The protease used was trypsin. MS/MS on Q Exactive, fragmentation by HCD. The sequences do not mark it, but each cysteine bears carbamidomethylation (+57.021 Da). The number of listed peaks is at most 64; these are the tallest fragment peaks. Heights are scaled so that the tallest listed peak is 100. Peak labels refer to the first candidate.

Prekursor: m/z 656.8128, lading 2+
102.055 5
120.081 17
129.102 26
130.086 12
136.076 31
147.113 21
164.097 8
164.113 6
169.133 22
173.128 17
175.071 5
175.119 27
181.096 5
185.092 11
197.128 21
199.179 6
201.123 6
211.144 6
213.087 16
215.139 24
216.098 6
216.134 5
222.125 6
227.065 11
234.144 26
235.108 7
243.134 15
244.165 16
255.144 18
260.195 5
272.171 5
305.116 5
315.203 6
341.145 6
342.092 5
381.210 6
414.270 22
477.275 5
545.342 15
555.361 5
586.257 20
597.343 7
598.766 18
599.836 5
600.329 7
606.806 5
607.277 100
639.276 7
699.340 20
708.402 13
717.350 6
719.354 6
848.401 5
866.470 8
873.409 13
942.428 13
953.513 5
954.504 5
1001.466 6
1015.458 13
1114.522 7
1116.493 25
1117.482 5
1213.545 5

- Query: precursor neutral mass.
  It comes to 1311.611 Da, via (m/z − 1.00728) × 2.

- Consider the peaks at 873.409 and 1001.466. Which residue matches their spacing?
  Gap: 128.057 | Match: glutamine (Q) | Residue mass: 128.059

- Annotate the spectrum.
  y1 +K at 147.113; y2 +S at 234.144; y3 +F at 381.210; y7 at 873.409; y8 +Q at 1001.466; y9 +D at 1116.493; y10 +P at 1213.545; y10 2+ at 607.277; b2 +VP at 197.128; y1-H2O at 129.102; y1-NH3 at 130.086; y2-H2O at 216.134; y10-NH3 2+ at 598.766; a2 at 169.133; int PD-CO at 185.092; int PD at 213.087; int NT at 216.098; int FS at 235.108; int PDQ at 341.145; immonium F at 120.081; immonium Y at 136.076

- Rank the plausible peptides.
  - VPDQNTNYFSK [99%]